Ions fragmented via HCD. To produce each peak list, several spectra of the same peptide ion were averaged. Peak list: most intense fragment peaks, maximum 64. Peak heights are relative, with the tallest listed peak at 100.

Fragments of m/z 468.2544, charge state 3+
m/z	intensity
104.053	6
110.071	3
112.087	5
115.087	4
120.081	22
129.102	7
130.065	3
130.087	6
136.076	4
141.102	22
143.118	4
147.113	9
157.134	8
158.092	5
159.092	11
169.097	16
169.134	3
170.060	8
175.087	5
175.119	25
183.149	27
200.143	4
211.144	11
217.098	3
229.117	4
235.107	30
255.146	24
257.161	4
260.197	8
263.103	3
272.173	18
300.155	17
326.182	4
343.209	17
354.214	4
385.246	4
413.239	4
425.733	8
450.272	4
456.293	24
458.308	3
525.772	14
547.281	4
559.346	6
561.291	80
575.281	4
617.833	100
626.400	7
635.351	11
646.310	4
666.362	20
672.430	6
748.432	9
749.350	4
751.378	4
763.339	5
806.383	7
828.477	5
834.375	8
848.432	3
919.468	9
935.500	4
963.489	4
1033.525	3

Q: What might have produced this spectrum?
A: APLAAEAMGIIAPR and a sodium ion in place of a proton (+21.982 Da), position not fixed by the fragments [0.99]

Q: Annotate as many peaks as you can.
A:
y(12) 2+ 617.833
y(11) 2+ 561.291
int(PL-CO) 183.149
y(1) 175.119
y(2)-NH3 255.146
y(4) 456.293
a(2) 141.102
y(13) 2+ 666.362
y(2) 272.173
y(3) 343.209
b(2) 169.097
y(10) 2+ 525.772
int(PL) 211.144
b(9) 834.375
y(6) 626.400
a(9) 806.383
Imm-M 104.053
y(1)-NH3 158.092
Imm-R-NH3 112.087
y(8) 828.477
a(6) 547.281
y(3)-NH3 326.182
b(6) 575.281

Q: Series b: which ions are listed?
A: b2, b6 and b9.

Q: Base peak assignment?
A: The ion y(12) 2+ accounts for m/z 617.833: the last 12 residues (LAAEAMGIIAPR), charge 2+.